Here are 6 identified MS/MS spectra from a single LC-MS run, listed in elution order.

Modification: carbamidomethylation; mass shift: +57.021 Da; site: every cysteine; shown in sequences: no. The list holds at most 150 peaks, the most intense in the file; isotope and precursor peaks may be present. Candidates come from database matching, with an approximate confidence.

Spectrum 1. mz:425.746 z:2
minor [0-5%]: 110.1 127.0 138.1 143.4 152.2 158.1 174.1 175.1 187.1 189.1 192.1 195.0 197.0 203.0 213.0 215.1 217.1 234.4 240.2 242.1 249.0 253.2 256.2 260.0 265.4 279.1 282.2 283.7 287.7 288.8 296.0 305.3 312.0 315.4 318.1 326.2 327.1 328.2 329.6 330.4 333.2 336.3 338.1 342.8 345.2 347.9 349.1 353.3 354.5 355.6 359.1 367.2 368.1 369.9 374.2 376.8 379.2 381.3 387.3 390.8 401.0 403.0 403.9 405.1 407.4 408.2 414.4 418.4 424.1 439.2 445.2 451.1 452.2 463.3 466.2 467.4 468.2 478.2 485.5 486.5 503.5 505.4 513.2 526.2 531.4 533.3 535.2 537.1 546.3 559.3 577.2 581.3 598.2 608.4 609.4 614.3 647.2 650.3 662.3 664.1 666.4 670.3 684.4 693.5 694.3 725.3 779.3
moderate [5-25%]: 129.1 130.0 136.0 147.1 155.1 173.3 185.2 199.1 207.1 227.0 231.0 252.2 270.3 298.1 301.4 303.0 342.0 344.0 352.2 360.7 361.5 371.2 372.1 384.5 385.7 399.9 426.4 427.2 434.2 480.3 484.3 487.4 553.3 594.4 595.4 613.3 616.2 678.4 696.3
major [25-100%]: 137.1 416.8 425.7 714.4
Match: K[Label:13C(6)15N(2)]TEITDK[Label:13C(6)15N(2)] (confident)
Interpreted peaks: 137.1 -> y1-H2O | 155.1 -> y1 | 252.2 -> y2-H2O | 270.3 -> y2 | 367.2 -> b3 | 371.2 -> y3 | 416.8 -> prec-H2O²⁺ | 463.3 -> b4-NH3 | 480.3 -> b4 | 484.3 -> y4 | 485.5 -> y4 13C | 581.3 -> b5 | 613.3 -> y5 | 614.3 -> y5 13C | 696.3 -> b6 | 714.4 -> y6

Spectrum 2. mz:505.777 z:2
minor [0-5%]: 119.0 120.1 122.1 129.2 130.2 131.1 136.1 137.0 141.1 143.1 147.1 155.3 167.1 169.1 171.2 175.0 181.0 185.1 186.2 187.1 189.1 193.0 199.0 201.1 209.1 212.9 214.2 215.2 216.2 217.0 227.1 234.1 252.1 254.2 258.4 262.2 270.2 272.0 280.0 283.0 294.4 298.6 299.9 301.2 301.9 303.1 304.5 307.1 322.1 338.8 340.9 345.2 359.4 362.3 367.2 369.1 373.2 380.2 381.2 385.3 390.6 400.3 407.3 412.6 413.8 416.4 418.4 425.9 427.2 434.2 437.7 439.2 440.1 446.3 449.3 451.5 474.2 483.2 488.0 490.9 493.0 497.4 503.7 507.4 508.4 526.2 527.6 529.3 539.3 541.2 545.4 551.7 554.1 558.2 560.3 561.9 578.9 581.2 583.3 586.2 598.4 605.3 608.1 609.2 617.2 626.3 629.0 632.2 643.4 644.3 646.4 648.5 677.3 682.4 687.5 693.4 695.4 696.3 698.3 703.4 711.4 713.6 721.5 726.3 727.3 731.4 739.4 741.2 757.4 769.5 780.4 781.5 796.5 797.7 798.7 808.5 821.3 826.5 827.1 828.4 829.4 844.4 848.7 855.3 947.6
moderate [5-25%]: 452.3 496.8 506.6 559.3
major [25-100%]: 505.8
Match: R[Label:13C(6)15N(4)]LGDSSLSR[Label:13C(6)15N(4)] (confident)
Interpreted peaks: 167.1 -> y1-H2O | 185.1 -> y1 | 254.2 -> y2-H2O | 262.2 -> b2-H2O | 385.3 -> y3 | 434.2 -> b4-H2O | 452.3 -> b4 | 496.8 -> prec-H2O²⁺ | 539.3 -> b5 | 559.3 -> y5 | 560.3 -> y5 13C | 626.3 -> b6 | 711.4 -> a7 | 731.4 -> y7 | 739.4 -> b7 | 808.5 -> b8-H2O | 826.5 -> b8 | 844.4 -> y8

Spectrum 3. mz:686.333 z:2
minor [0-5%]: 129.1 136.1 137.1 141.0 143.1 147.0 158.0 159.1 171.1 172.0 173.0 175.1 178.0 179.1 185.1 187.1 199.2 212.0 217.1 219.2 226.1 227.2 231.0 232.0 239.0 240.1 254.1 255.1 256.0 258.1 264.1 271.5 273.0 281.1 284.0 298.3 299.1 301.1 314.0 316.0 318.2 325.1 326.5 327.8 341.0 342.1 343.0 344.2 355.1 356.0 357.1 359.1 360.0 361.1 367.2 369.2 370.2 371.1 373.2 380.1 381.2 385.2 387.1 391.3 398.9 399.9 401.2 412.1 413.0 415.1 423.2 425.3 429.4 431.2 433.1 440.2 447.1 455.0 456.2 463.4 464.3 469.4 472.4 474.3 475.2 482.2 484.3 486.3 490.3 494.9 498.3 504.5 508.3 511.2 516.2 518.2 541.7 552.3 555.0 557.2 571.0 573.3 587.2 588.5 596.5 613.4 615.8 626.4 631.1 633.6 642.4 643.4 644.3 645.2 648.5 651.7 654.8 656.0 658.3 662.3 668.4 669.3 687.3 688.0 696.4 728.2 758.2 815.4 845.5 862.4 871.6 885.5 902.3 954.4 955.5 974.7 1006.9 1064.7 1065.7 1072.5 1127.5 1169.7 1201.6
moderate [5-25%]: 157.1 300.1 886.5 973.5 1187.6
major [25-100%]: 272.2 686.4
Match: ALDVSASDDEIAR[Label:13C(6)15N(4)] (confident)
Interpreted peaks: 157.1 -> a2 | 272.2 -> a3 | 300.1 -> b3 | 369.2 -> y3 | 381.2 -> b4-H2O | 498.3 -> y4 | 613.4 -> y5 | 644.3 -> b7 | 815.4 -> y7 | 886.5 -> y8 | 955.5 -> y9-H2O | 973.5 -> y9 | 974.7 -> y9 13C | 1072.5 -> y10

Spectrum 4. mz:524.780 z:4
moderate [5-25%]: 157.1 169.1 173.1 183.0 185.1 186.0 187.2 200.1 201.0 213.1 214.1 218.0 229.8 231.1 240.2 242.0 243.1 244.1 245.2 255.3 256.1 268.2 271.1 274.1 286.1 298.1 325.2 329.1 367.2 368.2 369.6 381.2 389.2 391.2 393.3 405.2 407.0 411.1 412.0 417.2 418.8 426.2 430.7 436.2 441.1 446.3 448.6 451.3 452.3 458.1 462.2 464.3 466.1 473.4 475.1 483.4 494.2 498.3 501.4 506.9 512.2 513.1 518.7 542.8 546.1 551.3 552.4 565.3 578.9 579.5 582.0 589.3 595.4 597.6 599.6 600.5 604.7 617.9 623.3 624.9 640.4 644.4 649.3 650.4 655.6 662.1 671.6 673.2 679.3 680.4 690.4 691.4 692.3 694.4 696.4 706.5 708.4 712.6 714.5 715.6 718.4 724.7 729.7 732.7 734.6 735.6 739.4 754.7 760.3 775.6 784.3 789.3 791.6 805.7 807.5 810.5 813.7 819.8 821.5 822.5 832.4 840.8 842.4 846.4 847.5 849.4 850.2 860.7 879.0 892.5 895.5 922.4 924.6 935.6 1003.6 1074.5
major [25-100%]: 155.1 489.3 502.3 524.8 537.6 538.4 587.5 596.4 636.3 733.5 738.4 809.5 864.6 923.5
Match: IMR[Label:13C(6)15N(4)]PDDANVAGNVHGGTILK[Label:13C(6)15N(2)] (confident)
Interpreted peaks: 155.1 -> y1 | 245.2 -> b2 | 268.2 -> y2 | 381.2 -> y3 | 393.3 -> b3-H2O | 502.3 -> y10²⁺ | 537.6 -> y11²⁺ | 587.5 -> y12²⁺ | 596.4 -> y6 | 597.6 -> y6 13C | 623.3 -> b5 | 644.4 -> y13²⁺ | 733.5 -> y7 | 734.6 -> y7 13C | 738.4 -> b6 | 739.4 -> b6 13C | 809.5 -> b7 | 810.5 -> b7 13C | 832.4 -> y8 | 923.5 -> b8 | 924.6 -> b8 13C | 1003.6 -> y10 | 1074.5 -> y11

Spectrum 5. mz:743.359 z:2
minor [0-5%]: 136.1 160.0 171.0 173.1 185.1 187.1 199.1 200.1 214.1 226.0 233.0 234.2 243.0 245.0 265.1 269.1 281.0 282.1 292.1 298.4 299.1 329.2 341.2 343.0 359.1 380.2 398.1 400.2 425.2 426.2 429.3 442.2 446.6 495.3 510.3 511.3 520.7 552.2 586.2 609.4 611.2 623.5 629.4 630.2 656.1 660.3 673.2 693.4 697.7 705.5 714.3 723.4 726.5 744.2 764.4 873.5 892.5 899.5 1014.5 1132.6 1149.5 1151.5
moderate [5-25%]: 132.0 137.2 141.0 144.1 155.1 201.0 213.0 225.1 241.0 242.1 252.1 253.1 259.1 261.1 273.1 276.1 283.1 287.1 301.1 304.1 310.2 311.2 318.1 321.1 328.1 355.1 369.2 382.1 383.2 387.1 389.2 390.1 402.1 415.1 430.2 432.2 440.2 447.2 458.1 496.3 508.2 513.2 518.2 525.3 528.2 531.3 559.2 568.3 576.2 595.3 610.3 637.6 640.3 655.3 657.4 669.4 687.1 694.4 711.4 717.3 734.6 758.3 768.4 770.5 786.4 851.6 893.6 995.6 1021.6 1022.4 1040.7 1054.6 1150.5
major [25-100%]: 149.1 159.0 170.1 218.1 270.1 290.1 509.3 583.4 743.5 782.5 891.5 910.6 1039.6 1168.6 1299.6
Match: WMEEQAQSLIDK[Label:13C(6)15N(2)] (confident)
Interpreted peaks: 137.2 -> y1-H2O | 155.1 -> y1 | 252.1 -> y2-H2O | 253.1 -> y2-NH3 | 270.1 -> y2 | 290.1 -> a2 | 301.1 -> b2-NH3 | 318.1 -> b2 | 383.2 -> y3 | 447.2 -> b3 | 496.3 -> y4 | 576.2 -> b4 | 583.4 -> y5 | 687.1 -> b5-NH3 | 693.4 -> y6-H2O | 694.4 -> y6-NH3 | 711.4 -> y6 | 758.3 -> b6-NH3 | 764.4 -> y7-H2O | 782.5 -> y7 | 910.6 -> y8 | 1021.6 -> y9-H2O | 1022.4 -> y9-H2O 13C | 1039.6 -> y9 | 1040.7 -> y9 13C | 1150.5 -> y10-H2O | 1168.6 -> y10 | 1299.6 -> y11

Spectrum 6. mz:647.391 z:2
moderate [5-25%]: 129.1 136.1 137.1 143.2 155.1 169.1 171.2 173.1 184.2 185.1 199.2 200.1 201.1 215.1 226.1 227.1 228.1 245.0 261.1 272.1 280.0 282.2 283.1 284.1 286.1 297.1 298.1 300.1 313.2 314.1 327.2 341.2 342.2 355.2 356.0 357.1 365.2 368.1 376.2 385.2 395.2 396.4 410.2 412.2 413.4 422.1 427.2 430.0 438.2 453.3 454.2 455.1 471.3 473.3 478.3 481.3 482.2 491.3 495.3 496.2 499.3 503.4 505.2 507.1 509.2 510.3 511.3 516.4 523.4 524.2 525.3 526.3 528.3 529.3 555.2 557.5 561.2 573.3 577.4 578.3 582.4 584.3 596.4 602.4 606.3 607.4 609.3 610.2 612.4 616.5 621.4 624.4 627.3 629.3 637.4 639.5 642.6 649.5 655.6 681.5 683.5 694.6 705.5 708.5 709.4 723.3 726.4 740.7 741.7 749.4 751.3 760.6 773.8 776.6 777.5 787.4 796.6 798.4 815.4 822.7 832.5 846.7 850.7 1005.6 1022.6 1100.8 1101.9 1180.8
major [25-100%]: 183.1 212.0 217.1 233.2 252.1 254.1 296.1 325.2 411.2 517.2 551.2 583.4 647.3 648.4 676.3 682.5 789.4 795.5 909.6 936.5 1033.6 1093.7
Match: ISALNIVGDLLR[Label:13C(6)15N(4)] (confident)
Interpreted peaks: 173.1 -> a2 | 183.1 -> b2-H2O | 185.1 -> y1 | 201.1 -> b2 | 254.1 -> b3-H2O | 272.1 -> b3 | 385.2 -> b4 | 411.2 -> y3 | 471.3 -> a5 | 481.3 -> b5-H2O | 482.2 -> b5-NH3 | 499.3 -> b5 | 583.4 -> y5 | 584.3 -> y5 13C | 612.4 -> b6 | 682.5 -> y6 | 683.5 -> y6 13C | 795.5 -> y7 | 796.6 -> y7 13C | 909.6 -> y8 | 1022.6 -> y9 | 1093.7 -> y10 | 1180.8 -> y11

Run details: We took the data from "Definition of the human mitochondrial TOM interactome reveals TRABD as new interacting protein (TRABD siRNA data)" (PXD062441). Material from Homo sapiens was analysed. SILAC-labelled HEK293 Flp-In T-REx cells, siRNA knockdown for 72 h, equal lysate amounts mixed, urea lysis, reduction/alkylation, tryptic in-solution digestion; Vanquish Neo UHPLC coupled to Orbitrap Ascend Tribrid. Conditions of this sample: strain: HEK293 Flp-In T-REx; material: whole cell lysate; medium: SILAC DMEM high glucose with 10% dialyzed FBS; time: 72 h after siRNA transfection; silac mix: TRABD siRNA versus non-targeting siRNA. Cleaved with trypsin. Spectra were acquired by HCD fragmentation; the instrument was Orbitrap Ascend. Fragment m/z values are accurate only to about 0.5.